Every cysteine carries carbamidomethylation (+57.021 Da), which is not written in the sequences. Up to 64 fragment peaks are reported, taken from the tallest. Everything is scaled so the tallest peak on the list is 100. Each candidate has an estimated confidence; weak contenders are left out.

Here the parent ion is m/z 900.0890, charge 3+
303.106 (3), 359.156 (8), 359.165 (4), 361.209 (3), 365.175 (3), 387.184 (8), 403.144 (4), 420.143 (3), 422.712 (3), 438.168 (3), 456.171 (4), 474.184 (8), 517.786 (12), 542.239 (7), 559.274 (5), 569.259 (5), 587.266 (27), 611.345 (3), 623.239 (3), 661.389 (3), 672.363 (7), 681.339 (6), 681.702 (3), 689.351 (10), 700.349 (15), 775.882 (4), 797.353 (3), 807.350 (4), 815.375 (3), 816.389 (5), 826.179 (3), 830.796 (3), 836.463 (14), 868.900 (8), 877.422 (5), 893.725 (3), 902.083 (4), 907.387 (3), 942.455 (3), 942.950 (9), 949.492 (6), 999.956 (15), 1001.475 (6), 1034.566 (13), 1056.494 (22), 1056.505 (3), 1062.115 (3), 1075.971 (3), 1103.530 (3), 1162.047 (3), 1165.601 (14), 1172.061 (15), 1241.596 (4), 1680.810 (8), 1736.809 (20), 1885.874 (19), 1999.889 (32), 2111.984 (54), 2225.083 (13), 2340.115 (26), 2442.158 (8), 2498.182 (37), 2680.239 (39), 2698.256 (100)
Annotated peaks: 2698.256: precursor, 2111.984: y19, 2498.182: y23, 587.266: b6, 2340.115: y21, 1056.494: y19(2+), 1736.809: y16, 999.956: y18(2+), 700.349: b7, 836.463: y7, 1165.601: y10, 2225.083: y20, 1034.566: y9, 517.786: y9(2+), 689.351: y12(2+), 474.184: b5, 359.156: b4, 868.900: y16(2+), 1001.475: b10-H2O, 569.259: b6-H2O, 559.274: a6, 403.144: int. EGTD, 456.171: b5-H2O, 361.209: y3, 942.455: y17(2+), 611.345: y5, 815.375: b8, 1162.047: y21-NH3(2+), 797.353: b8-H2O
Assignment: AEGTDIIDFGMGNPDMPTPQHIVDK
P(correct): 0.99
PTMs: none
Molecular formula: C116H180N30O40S2
Calculated mass: 2697.2415 Da
Precursor mass error: +1.4 ppm
Cleavages seen: 13 of 24
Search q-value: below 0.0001
Protein's organism: Caulobacter vibrioides
Observed mass: 2697.245 Da
Residues whose order the peaks leave open: A1-E2, G3-T4, G10-N13, P14-D15, P17-T18, P19-Q20, H21-I22, V23-K25

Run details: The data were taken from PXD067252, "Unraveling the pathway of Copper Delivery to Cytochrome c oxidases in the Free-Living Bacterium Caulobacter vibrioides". The specimen is from Caulobacter vibrioides NA1000. Sample conditions: strain: NA1000; material: whole cells. For digestion, trypsin was used. The peptides were measured on timsTOF Pro.